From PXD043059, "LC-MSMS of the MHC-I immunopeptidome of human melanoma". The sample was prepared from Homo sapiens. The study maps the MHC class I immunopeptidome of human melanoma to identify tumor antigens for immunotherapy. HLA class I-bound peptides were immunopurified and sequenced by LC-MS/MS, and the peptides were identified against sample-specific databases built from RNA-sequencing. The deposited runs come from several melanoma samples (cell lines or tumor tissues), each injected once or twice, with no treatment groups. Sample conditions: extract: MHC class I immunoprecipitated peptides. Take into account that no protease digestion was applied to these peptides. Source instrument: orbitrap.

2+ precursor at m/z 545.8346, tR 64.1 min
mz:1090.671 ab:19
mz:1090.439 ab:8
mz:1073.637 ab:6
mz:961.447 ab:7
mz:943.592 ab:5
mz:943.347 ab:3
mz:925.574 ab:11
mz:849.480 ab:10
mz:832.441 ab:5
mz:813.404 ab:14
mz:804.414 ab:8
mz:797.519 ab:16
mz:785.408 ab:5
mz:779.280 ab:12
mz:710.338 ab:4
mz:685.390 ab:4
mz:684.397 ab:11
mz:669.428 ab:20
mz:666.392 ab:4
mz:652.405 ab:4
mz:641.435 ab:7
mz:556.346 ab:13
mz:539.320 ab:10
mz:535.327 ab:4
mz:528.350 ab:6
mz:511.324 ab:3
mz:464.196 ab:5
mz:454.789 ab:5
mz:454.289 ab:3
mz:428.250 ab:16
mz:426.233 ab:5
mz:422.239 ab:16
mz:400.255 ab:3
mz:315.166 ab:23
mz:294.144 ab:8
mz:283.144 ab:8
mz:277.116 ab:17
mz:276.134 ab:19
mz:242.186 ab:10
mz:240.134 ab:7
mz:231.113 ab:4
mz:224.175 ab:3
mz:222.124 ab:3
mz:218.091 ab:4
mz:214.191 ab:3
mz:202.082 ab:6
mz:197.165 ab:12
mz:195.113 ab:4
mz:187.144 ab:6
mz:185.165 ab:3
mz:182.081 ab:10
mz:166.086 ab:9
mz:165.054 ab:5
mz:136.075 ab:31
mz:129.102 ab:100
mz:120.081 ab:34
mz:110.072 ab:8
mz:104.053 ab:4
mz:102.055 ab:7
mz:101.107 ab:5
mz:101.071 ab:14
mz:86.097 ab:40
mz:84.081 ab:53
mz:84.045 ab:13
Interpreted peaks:
  166.086 y1 +F
  294.144 y2 +Q
  422.239 y3 +K
  535.327 y4 +I
  849.480 y7 +SNI
  242.186 b2 +KI
  556.346 b5 +SNI
  669.428 b6 +I
  797.519 b7 +K
  925.574 b8 +Q
  276.134 y2-H2O
  277.116 y2-NH3
  224.175 b2-H2O
  426.233 b4-NH3
  539.320 b5-NH3
  652.405 b6-NH3
  454.289 b8-H2O^2
  101.107 a1
  214.191 a2
  528.350 a5
  641.435 a6
  315.166 int(ISN)
  428.250 int(ISNI)
  84.045 immonium Q-NH3
  84.081 immonium K-NH3
  86.097 immonium L/I
  101.071 immonium Q
  120.081 immonium F
Candidates, best first:
1. KISNIIKQF - 0.99
Modified residues: none; Share of listed intensity explained: 53%; Bond coverage: 5 of 8; Order not fixed by the main ion series: K1-I2, S3-I5